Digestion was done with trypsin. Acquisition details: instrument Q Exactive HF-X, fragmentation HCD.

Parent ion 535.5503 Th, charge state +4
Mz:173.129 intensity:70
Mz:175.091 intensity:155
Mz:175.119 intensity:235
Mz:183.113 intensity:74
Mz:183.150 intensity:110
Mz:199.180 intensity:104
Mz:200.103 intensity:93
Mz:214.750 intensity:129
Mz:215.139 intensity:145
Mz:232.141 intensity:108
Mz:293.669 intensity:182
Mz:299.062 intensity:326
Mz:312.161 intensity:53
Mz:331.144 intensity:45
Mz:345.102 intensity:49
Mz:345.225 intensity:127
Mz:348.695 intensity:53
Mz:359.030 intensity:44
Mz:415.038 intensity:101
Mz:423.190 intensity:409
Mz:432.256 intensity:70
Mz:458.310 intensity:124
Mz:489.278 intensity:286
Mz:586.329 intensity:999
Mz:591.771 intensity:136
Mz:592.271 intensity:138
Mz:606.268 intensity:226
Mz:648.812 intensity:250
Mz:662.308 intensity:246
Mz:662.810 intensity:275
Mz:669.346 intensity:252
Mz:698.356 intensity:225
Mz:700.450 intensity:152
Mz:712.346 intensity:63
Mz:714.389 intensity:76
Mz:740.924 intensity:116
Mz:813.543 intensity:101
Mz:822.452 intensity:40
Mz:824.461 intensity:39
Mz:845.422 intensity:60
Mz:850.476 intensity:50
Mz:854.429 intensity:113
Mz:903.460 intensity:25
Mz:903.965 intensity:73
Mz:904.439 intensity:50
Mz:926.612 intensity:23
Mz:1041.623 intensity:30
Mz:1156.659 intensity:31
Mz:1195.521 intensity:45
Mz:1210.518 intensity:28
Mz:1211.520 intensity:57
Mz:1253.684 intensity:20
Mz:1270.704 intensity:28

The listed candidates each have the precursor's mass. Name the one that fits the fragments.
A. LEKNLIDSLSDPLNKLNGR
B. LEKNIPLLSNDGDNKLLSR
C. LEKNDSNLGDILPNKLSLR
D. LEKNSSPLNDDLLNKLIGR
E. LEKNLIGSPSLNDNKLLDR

Answer: D

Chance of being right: 99%
Fragment ions:
mz,ion
175.119,y1
215.139,a2
232.141,y2
345.225,y3
458.310,y4
700.450,y6
740.924,y13 2+
813.543,y7
926.612,y8
1041.623,y9
1156.659,y10
1253.684,y11-NH3
1270.704,y11